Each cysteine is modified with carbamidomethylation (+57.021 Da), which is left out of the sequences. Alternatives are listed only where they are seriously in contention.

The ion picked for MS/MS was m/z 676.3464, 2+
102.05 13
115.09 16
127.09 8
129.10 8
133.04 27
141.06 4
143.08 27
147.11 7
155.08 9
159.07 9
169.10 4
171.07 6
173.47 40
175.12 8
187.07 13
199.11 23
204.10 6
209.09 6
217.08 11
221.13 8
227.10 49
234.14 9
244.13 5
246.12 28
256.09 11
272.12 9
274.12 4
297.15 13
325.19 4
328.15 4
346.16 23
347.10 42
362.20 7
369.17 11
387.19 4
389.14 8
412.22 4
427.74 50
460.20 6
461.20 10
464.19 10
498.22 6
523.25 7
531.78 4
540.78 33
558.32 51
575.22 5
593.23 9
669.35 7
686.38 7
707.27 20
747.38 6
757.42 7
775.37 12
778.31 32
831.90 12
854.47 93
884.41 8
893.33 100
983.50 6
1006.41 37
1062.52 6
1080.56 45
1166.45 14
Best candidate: AAEPEPAQPVQSK (confident)
Calculated mass: 1350.6779 Da
Error: +0.2 ppm
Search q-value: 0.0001
Source protein: Eukaryotic translation initiation factor 3 subunit G (EIF3G, A0A498L7T5)
Order not shown by the fragments: P9-V10
What each peak is: 854.47 is y8, 558.32 is y5, 427.74 is y8 2+, 1080.56 is y10, 540.78 is y10 2+, 143.08 is b2, 115.09 is a2, 297.15 is internal PAQ, 102.05 is imm(E), 369.17 is b4, 234.14 is y2, 272.12 is b3, 129.10 is y1-H2O, 686.38 is y6, 362.20 is y3, 523.25 is internal PEPAQ, 147.11 is y1, 669.35 is y6-NH3, 757.42 is y7, 498.22 is b5, 983.50 is y9, 244.13 is a3, 531.78 is y10-H2O 2+, 325.19 is internal QPV
Another precursor seems to contribute: GECIDANECER, charge 2, m/z 676.76; its peaks: 175.12 is y1, 187.07 is b2, 347.10 is b3, 464.19 is y3, 593.23 is y4, 707.27 is y5, 778.31 is y6, 893.33 is y7, 1006.41 is y8, 1166.45 is y9

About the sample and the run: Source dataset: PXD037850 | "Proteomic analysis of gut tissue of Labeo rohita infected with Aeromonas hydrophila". Organism: Labeo rohita. Sample details: material: intestine tissue; treatment: vehicle (PBS injection); time: 48 hours post infection. The sample was digested using trypsin. The peptide ions were fragmented by HCD; the mass spectrometer was Orbitrap Fusion.